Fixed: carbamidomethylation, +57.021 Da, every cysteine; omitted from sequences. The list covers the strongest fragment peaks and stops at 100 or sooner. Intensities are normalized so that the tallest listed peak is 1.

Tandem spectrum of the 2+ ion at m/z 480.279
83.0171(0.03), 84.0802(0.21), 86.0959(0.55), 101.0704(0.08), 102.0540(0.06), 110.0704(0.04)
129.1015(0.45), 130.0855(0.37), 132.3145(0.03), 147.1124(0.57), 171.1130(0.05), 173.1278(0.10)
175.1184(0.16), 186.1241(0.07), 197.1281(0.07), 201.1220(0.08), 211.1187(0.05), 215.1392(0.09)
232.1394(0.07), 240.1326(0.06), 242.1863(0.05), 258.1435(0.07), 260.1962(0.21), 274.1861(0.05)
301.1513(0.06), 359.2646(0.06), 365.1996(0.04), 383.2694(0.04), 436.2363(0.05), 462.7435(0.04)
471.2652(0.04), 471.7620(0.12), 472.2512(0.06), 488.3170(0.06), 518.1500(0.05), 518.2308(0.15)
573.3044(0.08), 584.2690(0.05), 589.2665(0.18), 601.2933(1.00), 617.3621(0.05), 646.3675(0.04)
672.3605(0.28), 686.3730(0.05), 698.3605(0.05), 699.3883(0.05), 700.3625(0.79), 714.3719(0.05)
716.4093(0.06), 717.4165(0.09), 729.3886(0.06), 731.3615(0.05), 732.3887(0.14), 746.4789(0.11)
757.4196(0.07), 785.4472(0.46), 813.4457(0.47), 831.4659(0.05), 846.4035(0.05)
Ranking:
- RDTVEVLK - 95%
Mods: none | Cleavages seen: 4 of 7 | Source protein: Uncharacterized protein (TGME49_316250, A0A125YR48) | Measured neutral mass: 958.543 Da
Peak identities: y1 at 147.1124, y2 at 260.1962, y3 at 359.2646, b4 at 472.2512, b5 at 601.2933, b5++ at 301.1513, b6 at 700.3625, b7 at 813.4457, y1-H2O at 129.1015, y1-NH3 at 130.0855, y2-H2O at 242.1863, y7-H2O at 785.4472, b5-NH3 at 584.2690, precursor-NH3++ at 471.7620, internal-TV-CO at 173.1278, internal-TV at 201.1220, imm K-NH3 at 84.0802, imm L/I at 86.0959, imm E at 102.0540

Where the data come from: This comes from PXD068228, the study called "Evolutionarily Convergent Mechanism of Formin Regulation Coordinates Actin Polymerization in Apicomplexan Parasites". Species sampled: Toxoplasma gondii ME49. Sample conditions: strain: ME49; extract: in-gel tryptic digest. Peptides were produced with trypsin as the protease. For these measurements the instrument was Orbitrap Eclipse.